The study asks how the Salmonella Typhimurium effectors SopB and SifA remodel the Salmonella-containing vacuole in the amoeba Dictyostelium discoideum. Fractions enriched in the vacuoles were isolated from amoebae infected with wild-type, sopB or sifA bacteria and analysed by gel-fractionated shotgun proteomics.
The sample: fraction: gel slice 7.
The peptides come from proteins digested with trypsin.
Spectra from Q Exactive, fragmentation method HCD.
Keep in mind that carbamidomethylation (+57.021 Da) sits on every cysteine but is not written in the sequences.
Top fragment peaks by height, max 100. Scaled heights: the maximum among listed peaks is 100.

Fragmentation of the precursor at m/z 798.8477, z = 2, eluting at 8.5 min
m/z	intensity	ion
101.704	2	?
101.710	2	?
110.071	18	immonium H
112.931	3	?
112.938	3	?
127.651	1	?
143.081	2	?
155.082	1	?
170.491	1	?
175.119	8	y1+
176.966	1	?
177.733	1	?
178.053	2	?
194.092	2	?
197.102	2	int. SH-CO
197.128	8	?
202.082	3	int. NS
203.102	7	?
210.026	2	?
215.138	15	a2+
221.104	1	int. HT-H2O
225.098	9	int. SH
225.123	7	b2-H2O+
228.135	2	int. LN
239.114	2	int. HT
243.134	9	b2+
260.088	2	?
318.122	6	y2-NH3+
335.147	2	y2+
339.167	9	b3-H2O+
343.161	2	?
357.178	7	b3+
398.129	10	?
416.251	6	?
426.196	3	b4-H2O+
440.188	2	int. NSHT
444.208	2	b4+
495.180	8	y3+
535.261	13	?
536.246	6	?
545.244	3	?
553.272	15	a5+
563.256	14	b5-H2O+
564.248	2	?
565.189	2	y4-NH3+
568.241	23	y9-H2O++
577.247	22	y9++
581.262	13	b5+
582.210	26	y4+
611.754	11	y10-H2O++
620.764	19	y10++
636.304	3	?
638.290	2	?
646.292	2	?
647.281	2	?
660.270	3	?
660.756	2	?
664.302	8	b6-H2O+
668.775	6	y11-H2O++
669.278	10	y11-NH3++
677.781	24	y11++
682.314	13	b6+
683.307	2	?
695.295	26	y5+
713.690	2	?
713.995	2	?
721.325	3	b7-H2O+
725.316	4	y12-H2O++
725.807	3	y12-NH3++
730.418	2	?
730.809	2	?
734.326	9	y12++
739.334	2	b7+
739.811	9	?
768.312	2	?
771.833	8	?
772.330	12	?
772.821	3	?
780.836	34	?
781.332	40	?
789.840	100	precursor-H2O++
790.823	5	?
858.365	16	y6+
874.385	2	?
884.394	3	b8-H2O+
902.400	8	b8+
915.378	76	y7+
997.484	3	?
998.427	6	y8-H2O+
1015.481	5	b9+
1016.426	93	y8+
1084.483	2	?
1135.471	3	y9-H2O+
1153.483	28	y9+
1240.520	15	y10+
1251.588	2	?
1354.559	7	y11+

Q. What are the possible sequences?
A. ELNSHTGYLSCCR
Conf.: very high
Not ruled out: -